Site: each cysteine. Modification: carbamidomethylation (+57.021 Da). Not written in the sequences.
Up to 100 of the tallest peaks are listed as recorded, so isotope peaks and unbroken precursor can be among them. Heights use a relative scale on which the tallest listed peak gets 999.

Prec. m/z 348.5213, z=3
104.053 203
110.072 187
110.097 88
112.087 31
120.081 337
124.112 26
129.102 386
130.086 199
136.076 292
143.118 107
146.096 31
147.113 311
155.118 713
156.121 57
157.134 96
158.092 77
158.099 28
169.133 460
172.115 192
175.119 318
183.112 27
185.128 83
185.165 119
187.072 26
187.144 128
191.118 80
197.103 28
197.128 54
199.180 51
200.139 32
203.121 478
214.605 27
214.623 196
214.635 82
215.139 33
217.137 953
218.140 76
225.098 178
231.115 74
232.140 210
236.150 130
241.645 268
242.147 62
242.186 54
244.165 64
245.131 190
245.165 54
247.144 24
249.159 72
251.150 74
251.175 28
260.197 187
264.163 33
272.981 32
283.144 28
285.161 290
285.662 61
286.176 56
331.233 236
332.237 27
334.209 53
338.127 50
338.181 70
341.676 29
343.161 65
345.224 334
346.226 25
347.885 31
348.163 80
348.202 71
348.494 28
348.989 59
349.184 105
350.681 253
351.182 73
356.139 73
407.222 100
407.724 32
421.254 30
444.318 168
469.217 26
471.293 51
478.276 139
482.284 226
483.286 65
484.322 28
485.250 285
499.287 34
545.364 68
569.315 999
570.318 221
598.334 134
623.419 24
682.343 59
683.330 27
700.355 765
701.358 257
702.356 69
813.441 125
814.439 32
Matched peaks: 175.12 -> y1, 232.14 -> y2, 345.22 -> y3, 482.28 -> y4, 241.65 -> y4++, 569.32 -> y5, 285.16 -> y5++, 700.36 -> y6, 350.68 -> y6++, 813.44 -> y7, 407.22 -> y7++, 231.12 -> b2, 158.09 -> y1-NH3, 682.34 -> y6-H2O, 683.33 -> y6-NH3, 341.68 -> y6-H2O++, 203.12 -> a2, 338.13 -> int(MSH-H2O), 338.18 -> int(SHL), 356.14 -> int(MSH), 104.05 -> imm(M), 110.07 -> imm(H), 112.09 -> imm(R-NH3), 242.15 -> y4++ M+1, 285.66 -> y5++ M+1, 346.23 -> y3 M+1, 351.18 -> y6++ M+1, 407.72 -> y7++ M+1, 483.29 -> y4 M+1, 570.32 -> y5 M+1, 701.36 -> y6 M+1, 702.36 -> y6 M+2, 814.44 -> y7 M+1
Top candidate: VMLMSHLGR (confidence 0.70); or VMIMSHLGR (confidence 0.25)

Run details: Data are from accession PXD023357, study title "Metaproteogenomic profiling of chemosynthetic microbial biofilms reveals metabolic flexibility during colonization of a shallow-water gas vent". Recorded for this sample: organism: microbial mat metagenome (Epsilon- and Gammaproteobacteria); material: filamentous microbial biofilm; setting: shallow-water marine gas vent, about 3 m depth; extract: total protein, Laemmli buffer and urea, in-gel trypsin digest; method: label-free nanoLC-MS/MS, C18, Q Exactive HF, data-dependent acquisition. Cleaved with trypsin.